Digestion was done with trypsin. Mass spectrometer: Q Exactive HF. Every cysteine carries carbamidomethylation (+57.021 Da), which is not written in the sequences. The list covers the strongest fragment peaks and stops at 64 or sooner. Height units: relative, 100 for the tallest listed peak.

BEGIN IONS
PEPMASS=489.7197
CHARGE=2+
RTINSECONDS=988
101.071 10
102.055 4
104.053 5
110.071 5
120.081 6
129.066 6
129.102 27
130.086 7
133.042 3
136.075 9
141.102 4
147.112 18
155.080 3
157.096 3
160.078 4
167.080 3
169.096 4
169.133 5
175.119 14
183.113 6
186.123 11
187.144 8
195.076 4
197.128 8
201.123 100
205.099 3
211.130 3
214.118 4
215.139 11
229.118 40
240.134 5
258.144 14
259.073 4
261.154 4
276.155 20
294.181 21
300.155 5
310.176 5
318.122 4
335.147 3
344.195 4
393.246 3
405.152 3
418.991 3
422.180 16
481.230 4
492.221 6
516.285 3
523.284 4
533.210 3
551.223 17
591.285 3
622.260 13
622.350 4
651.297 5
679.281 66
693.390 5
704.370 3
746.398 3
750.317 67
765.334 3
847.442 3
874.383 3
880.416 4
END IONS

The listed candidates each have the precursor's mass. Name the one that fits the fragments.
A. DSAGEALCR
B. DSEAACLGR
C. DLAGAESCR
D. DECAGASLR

Candidate C: DLAGAESCR. Looking at matched b and y ions, we get 2 for A, 1 for B, 9 for C and 1 for D.

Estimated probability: 0.99
Peak labels:
int(AG-CO) 101.071
imm(E) 102.055
int(AG) 129.066
imm(C(cam)) 133.042
y1 175.119
a2 201.123
b2 229.118
b3 300.155
y2-NH3 318.122
y2 335.147
y3-NH3 405.152
y3 422.180
y4-H2O 533.210
y4 551.223
y5 622.260
y6 679.281
y7 750.317